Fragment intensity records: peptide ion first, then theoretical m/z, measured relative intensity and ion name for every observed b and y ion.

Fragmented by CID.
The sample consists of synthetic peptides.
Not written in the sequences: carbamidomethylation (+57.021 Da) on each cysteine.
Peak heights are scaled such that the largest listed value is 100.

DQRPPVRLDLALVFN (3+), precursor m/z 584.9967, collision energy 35
244.093	1	b2
249.127	1	b4^2+
280.129	16	y2
297.653	1	b5^2+
347.188	1	b6^2+
379.198	3	y3
400.194	1	b3
425.238	1	b7^2+
481.780	1	b8^2+
492.282	8	y4
497.247	1	b4
539.294	1	b9^2+
563.319	1	y5
595.836	1	b10^2+
628.872	1	y11^2+
631.354	5	b11^2+
676.403	1	y6
677.398	1	y12^2+
687.896	15	b12^2+
737.430	66	b13^2+
755.449	2	y13^2+
791.430	1	y7
810.965	100	b14^2+
819.478	1	y14^2+
849.469	1	b7
904.514	1	y8

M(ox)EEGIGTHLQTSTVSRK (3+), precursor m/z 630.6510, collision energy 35
245.161	1	y4^2+
277.085	9	b2
303.214	1	y2
339.201	2	y6^2+
389.725	2	y7^2+
390.246	2	y3
406.128	13	b3
436.184	1	b8^2+
453.754	1	y8^2+
463.149	5	b4
489.314	3	y4
492.726	2	b9^2+
510.296	3	y9^2+
556.756	5	b10^2+
576.233	12	b5
578.825	6	y10^2+
590.362	6	y5
607.280	4	b11^2+
633.255	1	b6
657.860	77	y12^2+
677.394	7	y6
701.319	1	b13^2+
714.402	17	y13^2+
734.303	8	b7
742.913	99	y14^2+
750.854	1	b14^2+
778.442	9	y7
794.370	1	b15^2+
807.434	100	y15^2+
871.361	2	b8
871.955	19	y16^2+
872.420	19	b16^2+
906.500	4	y8
984.445	1	b9
1019.584	3	y9
1112.504	1	b10
1156.643	1	y10

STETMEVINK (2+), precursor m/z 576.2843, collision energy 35
189.087	21	b2
261.156	49	y2
318.130	12	b3
367.199	6	y6^2+
374.240	63	y3
417.723	1	y7^2+
419.177	30	b4
473.308	62	y4
482.244	29	y8^2+
550.218	41	b5
602.351	90	y5
679.260	29	b6
733.391	60	y6
778.329	41	b7
834.439	94	y7
891.413	49	b8
963.482	100	y8
1005.456	24	b9

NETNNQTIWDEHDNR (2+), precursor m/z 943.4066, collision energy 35
289.162	14	y2
345.140	1	b3
404.189	5	y3
459.183	2	b4
486.202	1	y7^2+
541.248	19	y4
542.744	1	y8^2+
573.226	5	b5
593.268	1	y9^2+
657.297	1	y10^2+
670.290	42	y5
701.285	6	b6
714.319	3	y11^2+
771.340	13	y12^2+
785.317	51	y6
799.329	1	b13^2+
802.333	4	b7
821.864	44	y13^2+
856.351	1	b14^2+
886.385	6	y14^2+
915.417	11	b8
971.397	100	y7
1084.481	39	y8
1101.496	5	b9
1185.528	36	y9
1216.523	9	b10
1313.587	8	y10
1345.566	4	b11
1427.630	10	y11
1482.624	7	b12
1541.673	5	y12
1597.651	21	b13
1642.720	2	y13
1711.694	4	b14